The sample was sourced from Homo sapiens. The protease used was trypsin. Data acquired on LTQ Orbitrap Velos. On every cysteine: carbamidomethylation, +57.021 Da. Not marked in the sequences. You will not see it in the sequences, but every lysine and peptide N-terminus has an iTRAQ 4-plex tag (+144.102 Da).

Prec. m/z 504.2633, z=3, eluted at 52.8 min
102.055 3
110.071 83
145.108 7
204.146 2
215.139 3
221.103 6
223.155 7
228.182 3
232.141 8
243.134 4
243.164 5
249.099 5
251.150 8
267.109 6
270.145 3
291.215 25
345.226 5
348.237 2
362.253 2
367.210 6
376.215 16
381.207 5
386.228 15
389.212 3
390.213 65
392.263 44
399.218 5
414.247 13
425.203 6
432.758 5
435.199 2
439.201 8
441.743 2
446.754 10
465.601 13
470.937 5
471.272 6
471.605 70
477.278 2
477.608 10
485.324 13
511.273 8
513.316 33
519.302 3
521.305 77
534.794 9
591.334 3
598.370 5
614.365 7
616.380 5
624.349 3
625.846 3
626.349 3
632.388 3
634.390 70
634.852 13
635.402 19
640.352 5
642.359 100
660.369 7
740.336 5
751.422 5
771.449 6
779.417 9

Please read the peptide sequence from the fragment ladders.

The neutral mass is 1509.768 Da for the 3+ precursor at m/z 504.2633.

Stepping through the y ions from the C-terminus, beginning from water plus a proton (19.018):
y1 291.215: +272.197 = K(+144.10)
y2 392.263: +101.048 = T
y3 521.305: +129.042 = E
y4 634.390: +113.085 = L/I
y5 771.449: +137.059 = H
Delta (MH+ - last y): 739.33 = unidentified residues

The b ladder begins at 1.007 (a proton) and is read from the N-terminus:
b1 232.141: +231.134 = S with the terminal +144.10
b2 345.226: +113.085 = L/I
b(n) 740.336: +395.110 = unidentified residues

Result: SL{395.110}HLETK, incomplete where a mass is shown. Leu and Ile weigh the same, so both are written L.

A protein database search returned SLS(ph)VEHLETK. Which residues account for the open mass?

Gap 395.110 -> S(ph)VE (395.109)
Calculated mass 1509.768 Da; observed 1509.768 Da.

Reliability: very strong
Matched peaks:
291.215 y1
392.263 y2
521.305 y3
634.390 y4
771.449 y5
386.228 y5²⁺
232.141 b1
345.226 b2
740.336 b5
439.201 b6²⁺
616.380 y4-H2O
441.743 y6-H2O²⁺
534.794 y8-H3PO4²⁺
591.334 y9-H3PO4²⁺
414.247 b3-H3PO4
513.316 b4-H3PO4
642.359 b5-H3PO4
779.417 b6-H3PO4
390.213 b6-H3PO4²⁺
446.754 b7-H3PO4²⁺
511.273 b8-H3PO4²⁺
204.146 a1
471.605 prec-H3PO4³⁺
215.139 LE-CO internal
223.155 HL-CO internal
243.134 LE internal
249.099 EH-H2O internal
251.150 HL internal
267.109 EH internal
102.055 Imm-E
110.071 Imm-H
145.108 whole tag
635.402 y4 M+1